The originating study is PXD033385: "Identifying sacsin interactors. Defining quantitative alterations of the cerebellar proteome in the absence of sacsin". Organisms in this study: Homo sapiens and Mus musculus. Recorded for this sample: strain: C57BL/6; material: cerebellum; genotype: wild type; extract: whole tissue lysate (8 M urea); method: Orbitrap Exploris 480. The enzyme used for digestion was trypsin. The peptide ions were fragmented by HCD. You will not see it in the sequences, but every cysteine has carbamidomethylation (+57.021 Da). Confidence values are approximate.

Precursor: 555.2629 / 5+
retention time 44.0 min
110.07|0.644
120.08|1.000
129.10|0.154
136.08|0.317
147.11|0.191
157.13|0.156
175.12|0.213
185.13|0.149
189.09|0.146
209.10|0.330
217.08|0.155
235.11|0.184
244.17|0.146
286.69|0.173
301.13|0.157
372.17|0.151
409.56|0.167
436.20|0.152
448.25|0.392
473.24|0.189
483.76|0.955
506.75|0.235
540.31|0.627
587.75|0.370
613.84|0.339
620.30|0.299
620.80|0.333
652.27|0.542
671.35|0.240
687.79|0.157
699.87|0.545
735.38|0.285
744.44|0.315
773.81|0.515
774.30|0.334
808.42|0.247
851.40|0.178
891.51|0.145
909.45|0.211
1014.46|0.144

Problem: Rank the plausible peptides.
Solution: HAYSFHQSSEEAGDFLAHADLQRR (99%)

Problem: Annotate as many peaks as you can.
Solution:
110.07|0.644 imm(H)
120.08|1.000 imm(F)
129.10|0.154 ?
136.08|0.317 imm(Y)
147.11|0.191 ?
157.13|0.156 internal LA-CO
175.12|0.213 y1
185.13|0.149 internal LA
189.09|0.146 internal SE-CO
209.10|0.330 b2
217.08|0.155 internal SE
235.11|0.184 internal AY
244.17|0.146 ?
286.69|0.173 y4(2+)
301.13|0.157 ?
372.17|0.151 b3
409.56|0.167 y10(3+)
436.20|0.152 b7(2+)
448.25|0.392 y7(2+)
473.24|0.189 ?
483.76|0.955 y8(2+)
506.75|0.235 ?
540.31|0.627 y9(2+)
587.75|0.370 b10(2+)
613.84|0.339 y10(2+)
620.30|0.299 ?
620.80|0.333 ?
652.27|0.542 b11(2+)
671.35|0.240 y11(2+)
687.79|0.157 b12(2+)
699.87|0.545 y12(2+)
735.38|0.285 y13(2+)
744.44|0.315 ?
773.81|0.515 b14(2+)
774.30|0.334 ?
808.42|0.247 ?
851.40|0.178 ?
891.51|0.145 ?
909.45|0.211 ?
1014.46|0.144 ?

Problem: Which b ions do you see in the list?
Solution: b2, b3, b7, b10, b11, b12 and b14.

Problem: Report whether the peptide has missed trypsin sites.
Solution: Yes, 1: after R23.